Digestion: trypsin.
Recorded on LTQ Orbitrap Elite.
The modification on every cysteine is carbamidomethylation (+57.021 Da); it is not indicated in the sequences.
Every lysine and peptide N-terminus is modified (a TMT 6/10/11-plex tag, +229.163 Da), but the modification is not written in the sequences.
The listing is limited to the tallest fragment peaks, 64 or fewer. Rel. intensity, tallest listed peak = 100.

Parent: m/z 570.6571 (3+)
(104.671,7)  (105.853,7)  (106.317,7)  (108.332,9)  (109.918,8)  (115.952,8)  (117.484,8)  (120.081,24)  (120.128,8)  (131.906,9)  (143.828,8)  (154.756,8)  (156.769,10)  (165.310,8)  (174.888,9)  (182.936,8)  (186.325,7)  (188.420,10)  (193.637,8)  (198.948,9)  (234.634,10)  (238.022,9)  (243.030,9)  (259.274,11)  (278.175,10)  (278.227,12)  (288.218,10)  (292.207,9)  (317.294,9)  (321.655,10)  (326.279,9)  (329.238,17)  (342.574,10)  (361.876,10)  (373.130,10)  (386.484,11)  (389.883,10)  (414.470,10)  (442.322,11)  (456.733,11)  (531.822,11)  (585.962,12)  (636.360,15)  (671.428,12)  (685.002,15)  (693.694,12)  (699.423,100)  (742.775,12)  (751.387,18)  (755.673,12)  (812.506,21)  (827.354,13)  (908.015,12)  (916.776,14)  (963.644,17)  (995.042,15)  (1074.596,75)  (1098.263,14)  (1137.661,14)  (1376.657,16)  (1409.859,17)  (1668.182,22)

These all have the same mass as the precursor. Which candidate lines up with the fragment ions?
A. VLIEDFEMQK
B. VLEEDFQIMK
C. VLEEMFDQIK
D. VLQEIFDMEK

The answer is D. Matched b and y ions stand at 2 for A, 2 for B, 2 for C and 7 for D.

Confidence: very high, 99%
Annotated peaks: 699.423 b4; 1074.596 b7; 120.081 immonium F; 812.506 b5; 751.387 y4; 329.238 b1; 636.360 y3; 671.428 a4; 442.322 b2